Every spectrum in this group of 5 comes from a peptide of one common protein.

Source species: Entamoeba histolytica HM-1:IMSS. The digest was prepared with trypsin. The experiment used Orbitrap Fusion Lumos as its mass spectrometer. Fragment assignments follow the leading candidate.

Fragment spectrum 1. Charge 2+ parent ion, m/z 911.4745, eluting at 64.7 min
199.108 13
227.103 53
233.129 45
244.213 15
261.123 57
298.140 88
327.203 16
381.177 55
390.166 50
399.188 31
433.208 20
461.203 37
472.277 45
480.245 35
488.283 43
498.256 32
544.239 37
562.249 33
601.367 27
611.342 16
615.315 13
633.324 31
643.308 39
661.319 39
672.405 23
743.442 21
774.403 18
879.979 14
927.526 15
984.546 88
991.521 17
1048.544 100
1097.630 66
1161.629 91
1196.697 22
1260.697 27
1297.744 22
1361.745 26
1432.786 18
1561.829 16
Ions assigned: 1048.544 = y10 | 1161.629 = y11 | 298.140 = int PEA | 984.546 = y10-CH4SO | 1097.630 = y11-CH4SO | 261.123 = b2 | 227.103 = int PE | 390.166 = b3 | 233.129 = a2 | 488.283 = y4 | 661.319 = b6 | 643.308 = b6-H2O | 544.239 = b5-H2O | 461.203 = b4 | 562.249 = b5 | 498.256 = int PEATV | 633.324 = a6 | 399.188 = int PEAT | 601.367 = y5 | 1260.697 = y12 | 1361.745 = y13 | 672.405 = y6 | 1196.697 = y12-CH4SO | 1297.744 = y13-CH4SO | 743.442 = y7 | 433.208 = a4 | 1432.786 = y14 | 774.403 = b7 | 991.521 = y9 | 611.342 = int PEATVI | 1561.829 = y15 | 927.526 = y9-CH4SO | 199.108 = int PE-CO
Peptide matches:
1) YPEATVIGTM[+15.9949]AALNNIK 99%

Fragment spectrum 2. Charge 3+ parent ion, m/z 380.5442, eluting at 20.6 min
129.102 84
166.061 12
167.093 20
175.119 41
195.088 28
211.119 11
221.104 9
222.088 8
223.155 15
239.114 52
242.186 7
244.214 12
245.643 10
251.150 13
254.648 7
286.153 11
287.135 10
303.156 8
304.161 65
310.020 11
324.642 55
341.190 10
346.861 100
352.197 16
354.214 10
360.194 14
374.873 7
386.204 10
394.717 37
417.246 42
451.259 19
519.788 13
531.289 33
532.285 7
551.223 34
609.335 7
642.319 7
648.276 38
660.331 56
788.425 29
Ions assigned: 346.861 = y8^3 | 304.161 = y2 | 660.331 = y5 | 239.114 = b2 | 417.246 = y3 | 175.119 = y1 | 394.717 = y6^2 | 531.289 = y4 | 788.425 = y6 | 451.259 = y7^2 | 352.197 = b3 | 223.155 = int HI-CO | 519.788 = y8^2 | 251.150 = int HI | 211.119 = a2 | 286.153 = y2-H2O | 386.204 = y6-NH3^2 | 287.135 = y2-NH3 | 221.104 = b2-H2O | 642.319 = y5-H2O | 609.335 = b5 | 242.186 = int IK
Peptide matches:
1) THIKENIER 99%

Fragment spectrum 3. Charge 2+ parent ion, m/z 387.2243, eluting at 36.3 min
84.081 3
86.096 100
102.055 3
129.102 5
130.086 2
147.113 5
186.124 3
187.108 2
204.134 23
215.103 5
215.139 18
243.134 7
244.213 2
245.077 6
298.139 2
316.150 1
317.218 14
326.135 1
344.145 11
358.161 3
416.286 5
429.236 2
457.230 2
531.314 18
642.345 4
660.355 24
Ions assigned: 86.096 = L/I immonium | 660.355 = y6 | 204.134 = y2 | 215.139 = a2 | 531.314 = y5 | 317.218 = y3 | 344.145 = int EDV | 243.134 = b2 | 245.077 = int ED | 129.102 = y1-H2O | 147.113 = y1 | 215.103 = int DV | 416.286 = y4 | 642.345 = y6-H2O | 186.124 = y2-H2O | 102.055 = E immonium | 358.161 = b3 | 84.081 = K-NH3 immonium | 187.108 = y2-NH3 | 130.086 = y1-NH3 | 429.236 = a4 | 457.230 = b4 | 326.135 = int EDV-H2O
Peptide matches:
1) IEDVIGK 99%

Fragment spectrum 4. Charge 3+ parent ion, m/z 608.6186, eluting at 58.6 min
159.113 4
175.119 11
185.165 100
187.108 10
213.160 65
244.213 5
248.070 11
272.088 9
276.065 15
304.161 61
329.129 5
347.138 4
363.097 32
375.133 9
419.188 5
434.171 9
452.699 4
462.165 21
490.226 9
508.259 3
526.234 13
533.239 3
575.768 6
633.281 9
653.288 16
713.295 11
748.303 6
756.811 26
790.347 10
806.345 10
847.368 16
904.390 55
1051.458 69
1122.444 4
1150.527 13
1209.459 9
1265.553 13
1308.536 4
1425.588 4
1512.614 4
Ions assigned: 185.165 = a2 | 1051.458 = y9 | 213.160 = b2 | 304.161 = y2 | 904.390 = y8 | 363.097 = int SC[+57.0215]D | 756.811 = y13^2 | 462.165 = int VSC[+57.0215]D | 653.288 = y5 | 847.368 = y7 | 276.065 = int C[+57.0215]D | 526.234 = y9^2 | 1265.553 = y11 | 1150.527 = y10 | 175.119 = y1 | 248.070 = int SC[+57.0215] | 713.295 = y12^2 | 187.108 = int VS | 806.345 = y14^2 | 790.347 = y6 | 633.281 = y11^2 | 375.133 = int C[+57.0215]DV | 490.226 = y4 | 575.768 = y10^2 | 748.303 = y13-NH3^2 | 419.188 = y3 | 329.129 = int VSC[+57.0215]-H2O | 452.699 = y8^2 | 1512.614 = y13 | 347.138 = int VSC[+57.0215] | 159.113 = int VS-CO | 1425.588 = y12
Peptide matches:
1) VLVSC[+57.0215]DVFGGHYADER 99%

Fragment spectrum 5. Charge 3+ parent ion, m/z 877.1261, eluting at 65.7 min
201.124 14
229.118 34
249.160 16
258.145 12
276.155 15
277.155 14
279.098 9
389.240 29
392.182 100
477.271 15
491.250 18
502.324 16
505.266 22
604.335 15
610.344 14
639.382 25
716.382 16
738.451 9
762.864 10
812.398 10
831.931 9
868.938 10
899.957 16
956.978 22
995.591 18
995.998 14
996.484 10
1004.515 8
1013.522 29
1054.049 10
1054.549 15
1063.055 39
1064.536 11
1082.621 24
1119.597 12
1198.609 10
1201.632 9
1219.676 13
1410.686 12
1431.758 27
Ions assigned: 392.182 = b3 | 1063.055 = y19^2 | 229.118 = b2 | 1013.522 = y18^2 | 389.240 = y3 | 1431.758 = y13 | 639.382 = y5 | 1082.621 = y10 | 505.266 = b4 | 956.978 = y17^2 | 491.250 = int DYIV | 995.591 = y9 | 249.160 = int YI-CO | 502.324 = y4 | 899.957 = y16^2 | 716.382 = y13^2 | 276.155 = y2 | 477.271 = a4 | 1054.549 = y19-NH3^2 | 604.335 = b5 | 995.998 = b18^2 | 610.344 = y11^2 | 277.155 = int YI | 201.124 = a2 | 1219.676 = y11 | 1410.686 = b12 | 258.145 = y2-H2O | 1119.597 = y20^2 | 1064.536 = b19^2 | 1198.609 = b10 | 1054.049 = y19-H2O^2 | 279.098 = int DY | 738.451 = y6 | 1004.515 = y18-H2O^2
Peptide matches:
1) LDYIVLNHTEPDHSGSLVHILEK 99%

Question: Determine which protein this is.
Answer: Type A flavoprotein, putative (EHI_096710, B1N2F9).

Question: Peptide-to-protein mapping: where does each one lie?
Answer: IEDVIGK (64-70), LDYIVLNHTEPDHSGSLVHILEK (74-96), YPEATVIGTMAALNNIK (97-113), VLVSCDVFGGHYADER (163-178), THIKENIER (241-249).

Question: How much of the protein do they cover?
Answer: The covered part amounts to 72 of 406 residues (18%).